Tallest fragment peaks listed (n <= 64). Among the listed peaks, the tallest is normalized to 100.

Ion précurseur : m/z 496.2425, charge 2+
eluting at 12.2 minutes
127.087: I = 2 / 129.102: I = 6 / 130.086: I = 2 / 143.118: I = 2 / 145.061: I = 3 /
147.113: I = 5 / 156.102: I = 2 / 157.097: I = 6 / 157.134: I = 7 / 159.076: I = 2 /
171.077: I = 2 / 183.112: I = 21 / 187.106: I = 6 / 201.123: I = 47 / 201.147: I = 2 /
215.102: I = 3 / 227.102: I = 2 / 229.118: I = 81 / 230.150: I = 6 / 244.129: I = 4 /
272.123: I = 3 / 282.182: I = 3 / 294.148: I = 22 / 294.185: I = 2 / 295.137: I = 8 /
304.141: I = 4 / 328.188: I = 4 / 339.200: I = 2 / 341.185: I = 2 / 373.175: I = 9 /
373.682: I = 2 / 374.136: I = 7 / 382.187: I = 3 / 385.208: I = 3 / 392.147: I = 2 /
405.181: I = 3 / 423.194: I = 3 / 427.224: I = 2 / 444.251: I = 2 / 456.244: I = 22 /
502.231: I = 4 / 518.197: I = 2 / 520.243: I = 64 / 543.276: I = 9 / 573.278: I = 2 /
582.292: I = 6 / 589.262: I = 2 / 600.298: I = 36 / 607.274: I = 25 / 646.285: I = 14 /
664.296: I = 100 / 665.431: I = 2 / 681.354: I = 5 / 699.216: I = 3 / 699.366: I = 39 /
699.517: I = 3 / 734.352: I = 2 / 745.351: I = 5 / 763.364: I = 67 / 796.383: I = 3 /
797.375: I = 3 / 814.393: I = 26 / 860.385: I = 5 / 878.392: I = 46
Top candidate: LDVGSPEM(+15.99)K
Conf.: 99%
Calculated monoisotopic mass: 990.4692 Da; Precursor mass error: +1.3 ppm; Explained intensity: 88%; Bond coverage: 8 of 8; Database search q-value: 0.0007; Species: Rattus norvegicus; Observed mass: 990.470 Da; Residues whose order the peaks leave open: none
Fragment annotation:
129.102	y1-H2O+
130.086	y1-NH3+
145.061	int(GS)
147.113	y1+
157.097	int(VG)
187.106	int(DV-CO)
201.123	a2+
215.102	int(DV)
227.102	int(PE)
229.118	b2+
230.150	y2-CH4SO+
244.129	int(VGS)
272.123	int(DVG)
294.148	y2+
295.137	y5-H2O++
304.141	y5++
328.188	b3+
341.185	int(VGSP)
374.136	int(PEM(+15.99))
382.187	y7++
385.208	b4+
405.181	y3-H2O+
423.194	y3+
456.244	y4-CH4SO+
502.231	y4-H2O+
520.243	y4+
543.276	y5-CH4SO+
589.262	y5-H2O+
600.298	y6-CH4SO+
607.274	y5+
646.285	y6-H2O+
664.296	y6+
699.366	y7-CH4SO+
745.351	y7-H2O+
763.364	y7+
814.393	y8-CH4SO+
860.385	y8-H2O+
878.392	y8+

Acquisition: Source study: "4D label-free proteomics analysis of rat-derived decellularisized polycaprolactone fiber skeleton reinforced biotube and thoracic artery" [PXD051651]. Sample organism: Rattus norvegicus. The study profiles the proteins in two decellularized rat-derived scaffolds to judge their capacity to induce vascular regeneration as vascular grafts. It compares a decellularized polycaprolactone fiber skeleton reinforced biotube with decellularized thoracic artery using label-free proteomics. Sample details: material: decellularized polycaprolactone fiber reinforced biotube. The proteins had been digested by trypsin. Fragmentation: HCD; instrument: Orbitrap Fusion.